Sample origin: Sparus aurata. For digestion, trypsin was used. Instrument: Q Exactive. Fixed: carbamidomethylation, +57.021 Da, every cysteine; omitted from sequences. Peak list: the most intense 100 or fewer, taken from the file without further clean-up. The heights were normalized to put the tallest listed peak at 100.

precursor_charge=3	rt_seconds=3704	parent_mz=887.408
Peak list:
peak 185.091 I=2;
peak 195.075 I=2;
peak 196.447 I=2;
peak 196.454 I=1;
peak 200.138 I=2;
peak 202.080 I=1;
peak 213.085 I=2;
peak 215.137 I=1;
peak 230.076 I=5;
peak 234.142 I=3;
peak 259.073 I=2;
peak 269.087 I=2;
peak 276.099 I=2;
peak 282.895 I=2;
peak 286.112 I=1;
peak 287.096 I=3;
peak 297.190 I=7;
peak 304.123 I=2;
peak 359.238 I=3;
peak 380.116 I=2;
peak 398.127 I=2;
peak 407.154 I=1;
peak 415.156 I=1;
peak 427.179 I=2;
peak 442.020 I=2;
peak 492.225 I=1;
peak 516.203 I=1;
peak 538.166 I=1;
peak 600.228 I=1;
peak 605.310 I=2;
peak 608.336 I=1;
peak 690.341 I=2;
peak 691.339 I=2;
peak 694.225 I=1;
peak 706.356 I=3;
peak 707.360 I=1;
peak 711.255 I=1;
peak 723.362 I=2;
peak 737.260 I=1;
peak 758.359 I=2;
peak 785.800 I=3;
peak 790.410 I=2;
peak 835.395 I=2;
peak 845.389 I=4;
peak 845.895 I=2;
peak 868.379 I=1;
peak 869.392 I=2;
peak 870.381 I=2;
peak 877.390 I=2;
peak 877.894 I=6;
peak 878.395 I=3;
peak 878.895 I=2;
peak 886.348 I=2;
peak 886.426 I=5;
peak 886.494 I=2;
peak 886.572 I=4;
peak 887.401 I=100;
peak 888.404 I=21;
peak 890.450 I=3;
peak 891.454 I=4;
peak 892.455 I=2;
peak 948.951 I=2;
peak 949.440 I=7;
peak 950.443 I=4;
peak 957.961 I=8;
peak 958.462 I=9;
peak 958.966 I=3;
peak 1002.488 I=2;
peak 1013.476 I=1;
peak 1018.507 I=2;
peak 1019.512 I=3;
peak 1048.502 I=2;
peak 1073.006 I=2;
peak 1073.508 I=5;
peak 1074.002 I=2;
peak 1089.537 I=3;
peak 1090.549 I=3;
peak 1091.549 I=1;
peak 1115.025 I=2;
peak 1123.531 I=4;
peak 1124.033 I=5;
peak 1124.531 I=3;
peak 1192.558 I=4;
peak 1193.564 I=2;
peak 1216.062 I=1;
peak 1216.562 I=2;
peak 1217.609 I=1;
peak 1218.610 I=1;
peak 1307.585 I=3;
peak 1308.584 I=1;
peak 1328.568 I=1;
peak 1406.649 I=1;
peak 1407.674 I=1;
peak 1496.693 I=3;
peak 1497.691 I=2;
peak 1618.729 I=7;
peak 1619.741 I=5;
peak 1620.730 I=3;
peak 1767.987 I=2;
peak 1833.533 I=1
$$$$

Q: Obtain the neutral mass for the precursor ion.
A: Computed: 2659.202 Da. Method: (m/z − 1.00728) × 3.

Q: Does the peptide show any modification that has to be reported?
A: Nope.

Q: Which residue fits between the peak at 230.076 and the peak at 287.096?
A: The gap is 57.020, which matches glycine (G), residue mass 57.021.

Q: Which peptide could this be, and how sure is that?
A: DNGQTTEPAKPDVDGSVNETLEESK (0.99)

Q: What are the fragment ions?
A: 202.080 -> a2, 230.076 -> b2, 234.142 -> y2, 269.087 -> b3-H2O, 287.096 -> b3, 297.190 -> int. PAK, 398.127 -> b4-NH3, 415.156 -> b4, 427.179 -> int. PDVD, 492.225 -> y4, 516.203 -> b5, 600.228 -> b6-NH3, 605.310 -> y5, 608.336 -> int. PAKPDV, 706.356 -> y6, 707.360 -> y6 isotope, 835.395 -> y7, 887.401 -> parent+++, 948.951 -> y18-H2O++, 949.440 -> y8, 950.443 -> y8 isotope, 957.961 -> y18++, 958.462 -> y18++ isotope, 958.966 -> y18++ 2nd isotope, 1013.476 -> y19-H2O++, 1048.502 -> y9, 1073.006 -> y20++, 1115.025 -> y21-NH3++, 1123.531 -> y21++, 1124.033 -> y21++ isotope, 1124.531 -> y21++ 2nd isotope, 1192.558 -> y11, 1193.564 -> y11 isotope, 1216.062 -> y23++, 1216.562 -> y23++ isotope, 1307.585 -> y12, 1308.584 -> y12 isotope, 1406.649 -> y13, 1618.729 -> y15, 1619.741 -> y15 isotope
Further peaks fit a co-eluting peptide: QM[Oxidation]YDQAQTVDTDALR (2+, m/z 885.90): 276.099 -> b2, 359.238 -> y3, 690.341 -> y6, 890.450 -> y8, 1018.507 -> y9, 1089.537 -> y10, 1217.609 -> y11